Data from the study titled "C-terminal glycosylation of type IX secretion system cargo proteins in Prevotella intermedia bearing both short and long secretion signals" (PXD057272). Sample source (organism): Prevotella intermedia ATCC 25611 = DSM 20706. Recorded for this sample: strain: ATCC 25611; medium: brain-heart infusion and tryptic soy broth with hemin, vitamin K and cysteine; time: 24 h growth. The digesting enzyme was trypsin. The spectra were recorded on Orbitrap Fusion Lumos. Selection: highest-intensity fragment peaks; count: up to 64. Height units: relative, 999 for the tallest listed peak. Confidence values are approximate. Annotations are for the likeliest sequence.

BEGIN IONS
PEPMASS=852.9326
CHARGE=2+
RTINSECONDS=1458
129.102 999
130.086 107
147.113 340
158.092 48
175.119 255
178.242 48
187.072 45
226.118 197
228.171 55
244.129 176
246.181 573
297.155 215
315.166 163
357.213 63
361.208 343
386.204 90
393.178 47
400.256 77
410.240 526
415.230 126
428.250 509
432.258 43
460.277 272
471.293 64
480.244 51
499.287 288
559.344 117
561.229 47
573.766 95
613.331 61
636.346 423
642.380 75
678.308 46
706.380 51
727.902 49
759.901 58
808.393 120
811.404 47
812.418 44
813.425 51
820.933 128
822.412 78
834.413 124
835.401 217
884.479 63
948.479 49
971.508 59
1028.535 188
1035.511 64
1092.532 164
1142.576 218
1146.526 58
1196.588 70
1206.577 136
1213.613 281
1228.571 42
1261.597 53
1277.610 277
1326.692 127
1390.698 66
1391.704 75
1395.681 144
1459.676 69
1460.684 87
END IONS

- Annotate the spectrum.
  y1 +K at 147.113 | y2 +V at 246.181 | y3 +D at 361.208 | y4 +V at 460.277 | y5 +V at 559.344 | y6 +M(ox) at 706.380 | y8 +NQ at 948.479 | y9 +S at 1035.511 | y10 +G at 1092.532 | y11 +N at 1206.577 | y12 +A at 1277.610 | y13 +L at 1390.698 | y14++ +K at 759.901 | b2 +AD at 187.072 | b3 +K at 315.166 | b4 +L at 428.250 | b5 +A at 499.287 | b6 +N at 613.331 | b11 at 1146.526 | b11++ at 573.766 | b14 +VVD at 1459.676 | y1-H2O at 129.102 | y1-NH3 at 130.086 | y2-H2O at 228.171 | y6-CH4SO at 642.380 | y8-CH4SO at 884.479 | y10-CH4SO at 1028.535 | y11-CH4SO at 1142.576 | y12-CH4SO at 1213.613 | y13-CH4SO at 1326.692 | y14-CH4SO++ at 727.902 | b3-H2O at 297.155 | b4-H2O at 410.240 | b12-NH3 at 1228.571 | b14-CH4SO at 1395.681 | a4 at 400.256 | a5 at 471.293 | precursor-CH4SO++ at 820.933 | int(DK) at 244.129 | int(DKL) at 357.213 | y13 iso1 at 1391.704 | b14 iso1 at 1460.684

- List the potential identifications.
  ADKLANGSNQM(ox)VVDVK
Confidence: confident, 99%

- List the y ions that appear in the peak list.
  y1, y2, y3, y4, y5, y6, y8, y9, y10, y11, y12, y13 and y14.